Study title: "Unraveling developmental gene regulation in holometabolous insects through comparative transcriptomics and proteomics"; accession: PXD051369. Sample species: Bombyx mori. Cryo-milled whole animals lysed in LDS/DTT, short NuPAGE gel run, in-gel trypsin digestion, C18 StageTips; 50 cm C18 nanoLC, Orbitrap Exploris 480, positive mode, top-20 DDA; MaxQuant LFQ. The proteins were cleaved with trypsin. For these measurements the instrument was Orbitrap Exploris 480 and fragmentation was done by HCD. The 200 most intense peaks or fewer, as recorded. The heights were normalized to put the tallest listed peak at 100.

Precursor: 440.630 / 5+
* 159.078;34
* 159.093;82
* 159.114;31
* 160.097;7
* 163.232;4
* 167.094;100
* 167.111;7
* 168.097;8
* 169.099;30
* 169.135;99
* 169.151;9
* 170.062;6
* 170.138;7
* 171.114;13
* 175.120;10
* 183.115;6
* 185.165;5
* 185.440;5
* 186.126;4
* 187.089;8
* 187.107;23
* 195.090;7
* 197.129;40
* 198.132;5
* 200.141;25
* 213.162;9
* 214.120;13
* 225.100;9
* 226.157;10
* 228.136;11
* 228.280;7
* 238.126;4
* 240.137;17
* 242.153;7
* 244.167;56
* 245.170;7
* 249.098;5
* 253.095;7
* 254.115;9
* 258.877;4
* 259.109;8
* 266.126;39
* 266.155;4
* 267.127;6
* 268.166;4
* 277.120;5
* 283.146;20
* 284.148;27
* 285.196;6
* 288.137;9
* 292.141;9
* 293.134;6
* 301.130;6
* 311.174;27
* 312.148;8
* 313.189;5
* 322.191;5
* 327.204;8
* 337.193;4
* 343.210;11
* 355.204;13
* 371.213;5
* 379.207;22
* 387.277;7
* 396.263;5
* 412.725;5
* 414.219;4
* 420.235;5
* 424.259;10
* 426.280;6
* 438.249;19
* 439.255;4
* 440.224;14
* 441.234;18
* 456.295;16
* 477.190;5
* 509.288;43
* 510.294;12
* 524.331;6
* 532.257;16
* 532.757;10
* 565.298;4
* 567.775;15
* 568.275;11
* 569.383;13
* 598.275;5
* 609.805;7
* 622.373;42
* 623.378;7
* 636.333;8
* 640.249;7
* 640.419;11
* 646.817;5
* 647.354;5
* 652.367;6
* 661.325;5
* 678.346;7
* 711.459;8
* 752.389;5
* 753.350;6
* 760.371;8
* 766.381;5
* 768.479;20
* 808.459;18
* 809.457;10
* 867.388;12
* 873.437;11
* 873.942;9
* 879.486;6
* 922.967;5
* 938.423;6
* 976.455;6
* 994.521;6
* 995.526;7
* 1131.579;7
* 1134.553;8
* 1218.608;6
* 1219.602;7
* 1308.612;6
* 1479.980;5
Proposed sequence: VSAPVNLYHSHDAWLAH[+57.0215]PK (90%)
Formula: C101H147N29O27 | Monoisotopic mass: 2198.1021 Da | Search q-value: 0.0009 | Protein: Egg-specific protein (693022, Q17219) | Neutral mass: 2198.114 Da
Peak assignments:
159.093: imm. W
244.167: y2
509.288: y4
622.373: y5
159.114: a2
169.099: b2-H2O
311.174: internal PVN
187.107: b2
438.249: y3
808.459: y6
240.137: b3-H2O
355.204: b4
510.294: y4 isotope
873.437: y14++
424.259: internal PVNL
226.157: y2-H2O
809.457: y6 isotope
873.942: y14++ isotope
327.204: a4
160.097: imm. W isotope
609.805: y10++
678.346: y11++
1219.602: y10 isotope
1131.579: y9
245.170: y2 isotope
623.378: y5 isotope
995.526: y8 isotope
994.521: y8
1218.608: y10
879.486: y7
371.213: internal AWL
477.190: internal HSHD
922.967: y15++
268.166: internal APV
439.255: y3 isotope
414.219: internal LYH
337.193: b4-H2O